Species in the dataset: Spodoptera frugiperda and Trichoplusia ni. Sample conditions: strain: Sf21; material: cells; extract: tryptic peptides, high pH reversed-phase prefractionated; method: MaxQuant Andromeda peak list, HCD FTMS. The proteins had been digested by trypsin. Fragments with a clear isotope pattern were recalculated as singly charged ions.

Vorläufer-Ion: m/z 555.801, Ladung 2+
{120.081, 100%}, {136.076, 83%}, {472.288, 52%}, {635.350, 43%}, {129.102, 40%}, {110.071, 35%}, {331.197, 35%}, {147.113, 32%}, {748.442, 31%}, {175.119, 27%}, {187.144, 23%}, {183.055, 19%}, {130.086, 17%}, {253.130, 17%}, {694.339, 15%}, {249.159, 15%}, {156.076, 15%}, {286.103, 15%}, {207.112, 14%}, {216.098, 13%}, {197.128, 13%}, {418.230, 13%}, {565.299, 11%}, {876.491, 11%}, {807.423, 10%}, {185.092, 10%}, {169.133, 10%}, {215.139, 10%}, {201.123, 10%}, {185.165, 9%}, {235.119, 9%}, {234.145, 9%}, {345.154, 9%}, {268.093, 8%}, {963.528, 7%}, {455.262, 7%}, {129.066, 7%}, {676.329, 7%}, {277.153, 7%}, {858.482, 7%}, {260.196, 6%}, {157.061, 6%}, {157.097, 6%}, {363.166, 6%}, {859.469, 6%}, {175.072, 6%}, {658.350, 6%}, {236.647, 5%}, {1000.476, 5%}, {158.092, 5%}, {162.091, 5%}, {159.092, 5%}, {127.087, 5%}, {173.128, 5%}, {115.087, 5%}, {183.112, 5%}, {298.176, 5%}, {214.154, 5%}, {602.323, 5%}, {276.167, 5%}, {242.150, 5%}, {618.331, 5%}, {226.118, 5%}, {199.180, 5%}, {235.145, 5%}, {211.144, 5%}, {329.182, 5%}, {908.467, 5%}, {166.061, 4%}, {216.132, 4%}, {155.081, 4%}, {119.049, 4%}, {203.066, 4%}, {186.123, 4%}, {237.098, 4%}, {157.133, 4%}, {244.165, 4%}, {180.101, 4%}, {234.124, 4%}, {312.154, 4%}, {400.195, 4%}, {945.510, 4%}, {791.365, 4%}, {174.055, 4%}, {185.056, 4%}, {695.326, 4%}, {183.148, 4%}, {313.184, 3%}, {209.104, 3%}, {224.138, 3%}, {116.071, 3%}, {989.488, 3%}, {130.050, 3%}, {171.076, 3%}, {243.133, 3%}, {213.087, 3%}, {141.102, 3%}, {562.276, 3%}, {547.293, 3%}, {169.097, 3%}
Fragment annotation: 120.081 (imm. F), 136.076 (imm. Y), 158.092 (y1-NH3), 175.119 (y1), 207.112 (a2), 236.647 (y4 2+), 276.167 (y2), 298.176 (internal PVT), 329.182 (internal SQL), 345.154 (b3-H2O), 363.166 (b3), 455.262 (y4-NH3), 472.288 (y4), 547.293 (p-NH3 2+), 635.350 (y5), 748.442 (y6), 858.482 (y7-H2O), 859.469 (y7-NH3), 876.491 (y7), 945.510 (y8-H2O), 963.528 (y8)
Potential peptides:
- FSQLYPVTR: firm
Mods: none
Elemental formula: C52H79N13O14
Matched intensity: 40%
Cleavages seen: 7 of 8
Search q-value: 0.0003
Neutral mass: 1109.587 Da